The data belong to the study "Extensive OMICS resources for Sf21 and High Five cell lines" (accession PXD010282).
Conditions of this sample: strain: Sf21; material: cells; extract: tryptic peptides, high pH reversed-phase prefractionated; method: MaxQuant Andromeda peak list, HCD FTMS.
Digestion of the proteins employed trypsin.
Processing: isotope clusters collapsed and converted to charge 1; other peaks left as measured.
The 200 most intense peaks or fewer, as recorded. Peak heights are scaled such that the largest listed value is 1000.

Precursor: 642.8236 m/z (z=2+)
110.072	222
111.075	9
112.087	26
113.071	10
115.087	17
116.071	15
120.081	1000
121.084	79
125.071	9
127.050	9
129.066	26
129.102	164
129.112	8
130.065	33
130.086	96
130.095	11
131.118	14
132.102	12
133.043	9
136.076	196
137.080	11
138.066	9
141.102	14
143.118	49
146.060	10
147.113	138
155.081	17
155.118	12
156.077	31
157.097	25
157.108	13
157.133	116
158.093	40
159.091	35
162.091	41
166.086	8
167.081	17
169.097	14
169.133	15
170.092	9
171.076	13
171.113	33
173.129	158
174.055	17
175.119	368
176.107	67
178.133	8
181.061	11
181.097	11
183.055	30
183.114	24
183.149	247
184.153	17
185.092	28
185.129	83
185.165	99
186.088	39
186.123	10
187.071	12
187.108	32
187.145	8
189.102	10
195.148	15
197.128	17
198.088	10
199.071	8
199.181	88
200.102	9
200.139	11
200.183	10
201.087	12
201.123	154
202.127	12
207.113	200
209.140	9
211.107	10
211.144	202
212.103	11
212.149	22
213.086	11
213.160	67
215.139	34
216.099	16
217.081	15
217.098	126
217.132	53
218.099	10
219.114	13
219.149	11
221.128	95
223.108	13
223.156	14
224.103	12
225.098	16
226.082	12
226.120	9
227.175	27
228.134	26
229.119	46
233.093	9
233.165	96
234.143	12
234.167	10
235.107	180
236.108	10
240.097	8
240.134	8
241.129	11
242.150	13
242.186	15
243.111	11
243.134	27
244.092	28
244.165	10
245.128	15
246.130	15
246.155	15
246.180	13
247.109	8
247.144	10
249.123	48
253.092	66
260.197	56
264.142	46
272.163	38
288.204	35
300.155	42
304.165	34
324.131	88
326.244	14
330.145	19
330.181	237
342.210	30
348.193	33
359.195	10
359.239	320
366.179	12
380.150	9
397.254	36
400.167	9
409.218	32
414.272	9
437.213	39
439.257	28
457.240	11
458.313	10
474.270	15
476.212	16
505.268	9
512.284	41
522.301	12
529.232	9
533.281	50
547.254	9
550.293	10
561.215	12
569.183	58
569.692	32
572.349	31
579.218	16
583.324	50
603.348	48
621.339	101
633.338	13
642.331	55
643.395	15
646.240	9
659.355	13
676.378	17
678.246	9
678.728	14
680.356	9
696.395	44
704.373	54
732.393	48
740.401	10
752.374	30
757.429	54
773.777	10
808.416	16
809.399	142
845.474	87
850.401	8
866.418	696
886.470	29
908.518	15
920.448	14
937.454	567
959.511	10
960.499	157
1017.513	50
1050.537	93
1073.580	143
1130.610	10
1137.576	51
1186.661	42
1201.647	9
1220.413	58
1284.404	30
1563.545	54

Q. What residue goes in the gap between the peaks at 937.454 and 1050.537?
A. That is a gap of 113.083, so it matches leucine or isoleucine (L/I) (residue mass 113.084).

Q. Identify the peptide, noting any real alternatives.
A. FSLAGGMFDAIR, 99%

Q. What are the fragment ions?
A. Imm-R-NH3 = 112.09; Imm-F = 120.08; Imm-F M+1 = 121.08; internal AG = 129.07; y1-H2O = 157.11; internal LA-CO = 157.13; y1-NH3 = 158.09; internal SL-CO = 173.13; y1 = 175.12; internal SL-H2O = 183.11; internal LA = 185.13; internal AGG = 186.09; internal DA = 187.07; internal SL = 201.12; internal SL M+1 = 202.13; a2 = 207.11; b2-H2O = 217.10; b2-H2O M+1 = 218.10; b2 = 235.11; b2 M+1 = 236.11; internal LAG = 242.15; internal SLA = 272.16; y2 = 288.20; internal DAI = 300.16; b3-H2O = 330.18; y3-NH3 = 342.21; b3 = 348.19; y3 = 359.24; y4-NH3 = 457.24; y4 = 474.27; b6 = 533.28; y5 = 621.34; y6 = 752.37; y7 = 809.40; y8 = 866.42; y9 = 937.45; y10 = 1050.54; y11 = 1137.58

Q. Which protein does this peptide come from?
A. Mediator of RNA polymerase II transcription subunit 12 isoform X1 (LOC118262500, A0A9R0DTY0, Spodoptera frugiperda), residues 1770 to 1781; it is shared, with other genes numbering 2.